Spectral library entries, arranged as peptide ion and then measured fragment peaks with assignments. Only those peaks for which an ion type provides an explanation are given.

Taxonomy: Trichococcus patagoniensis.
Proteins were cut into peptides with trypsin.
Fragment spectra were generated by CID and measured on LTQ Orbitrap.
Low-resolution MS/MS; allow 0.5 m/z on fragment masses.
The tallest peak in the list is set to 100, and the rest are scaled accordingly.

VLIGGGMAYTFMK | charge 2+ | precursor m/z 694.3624
(212.9 6) [b2] (424.8 5) [y3] (525.8 10) [y4] (588.2 81) [y11 2+] (628.3 13) [b7] (644.7 16) [y12 2+] (685.3 19) [prec-H2O 2+] (760.2 11) [y6]
(844.2 2) [b9-H2O] (862.0 13) [b9] (891.1 12) [y7] (948.2 21) [y8] (963.1 11) [b10] (1005.5 31) [y9] (1062.2 100) [y10] (1092.2 4) [b11-H2O]
(1175.2 57) [y11] (1223.4 3) [b12-H2O] (1288.3 3) [y12]
Est. probability: 99%

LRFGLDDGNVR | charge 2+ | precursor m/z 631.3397
(253.0 6) [b2-NH3] (270.2 11) [b2] (338.1 10) [y6 2+] (445.1 53) [y4] (542.3 9) [y5-H2O] (560.4 72) [y5] (574.7 10) [y10 2+] (587.2 10) [b5]
(622.2 27) [prec-H2O 2+] (675.2 9) [y6] (702.4 100) [b6] (788.4 4) [y7] (817.3 85) [b7] (818.2 8) [b7 iso1] (845.3 5) [y8] (874.3 5) [b8]
(992.2 30) [y9] (1059.4 9) [a10] (1087.3 16) [b10]
Est. probability: 99%

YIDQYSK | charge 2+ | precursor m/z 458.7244
(147.0 3) [y1] (248.9 33) [a2] (276.8 28) [b2] (392.1 6) [b3] (449.7 16) [prec-H2O 2+] (640.3 100) [y5] (753.2 8) [y6]
Est. probability: 99%